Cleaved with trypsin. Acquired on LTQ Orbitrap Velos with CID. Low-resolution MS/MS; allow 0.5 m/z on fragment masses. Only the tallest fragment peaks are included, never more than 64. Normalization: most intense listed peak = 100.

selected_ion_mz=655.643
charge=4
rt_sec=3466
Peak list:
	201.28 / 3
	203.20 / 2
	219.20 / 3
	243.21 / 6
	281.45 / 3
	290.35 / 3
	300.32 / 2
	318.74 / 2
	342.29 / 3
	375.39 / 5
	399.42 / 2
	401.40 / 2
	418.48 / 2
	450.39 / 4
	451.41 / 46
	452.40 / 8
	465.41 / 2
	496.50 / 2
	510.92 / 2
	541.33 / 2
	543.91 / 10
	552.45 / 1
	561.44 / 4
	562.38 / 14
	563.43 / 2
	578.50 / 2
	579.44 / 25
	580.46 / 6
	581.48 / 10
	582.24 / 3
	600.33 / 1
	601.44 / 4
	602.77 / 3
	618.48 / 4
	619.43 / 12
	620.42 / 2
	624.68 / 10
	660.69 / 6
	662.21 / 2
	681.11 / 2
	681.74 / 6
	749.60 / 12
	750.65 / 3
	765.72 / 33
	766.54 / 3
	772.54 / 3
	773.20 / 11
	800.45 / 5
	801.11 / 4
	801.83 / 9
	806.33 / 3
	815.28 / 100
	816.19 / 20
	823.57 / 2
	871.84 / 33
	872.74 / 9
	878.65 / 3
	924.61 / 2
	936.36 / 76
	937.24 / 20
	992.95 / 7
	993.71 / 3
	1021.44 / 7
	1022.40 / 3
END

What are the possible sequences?
(itraq8)-IIDTSLTRDPLVIELGQK(itraq8)
Confidence: high, 99%

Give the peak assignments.
b12^2 = 815.28; b14^2 = 936.36; y1 = 451.41; b13^2 = 871.84; b11^2 = 765.72; y2 = 579.44; y2-NH3 = 562.38; y3-NH3 or y14-H2O^3 = 619.43; y4 = 749.60; y1+i = 452.40; b16^2 = 1021.44; b15^2 = 992.95; b9^2 = 660.69; y2+i = 580.46; y4^2 = 375.39; y2-H2O = 561.44; y2^2 = 290.35; y5 = 878.65; y4+i = 750.65; y2-NH3+i = 563.43; b1 = 418.48

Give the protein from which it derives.
peptidylprolyl isomerase (Fkbp11, A6KCA2, Rattus norvegicus), residues 73 to 90.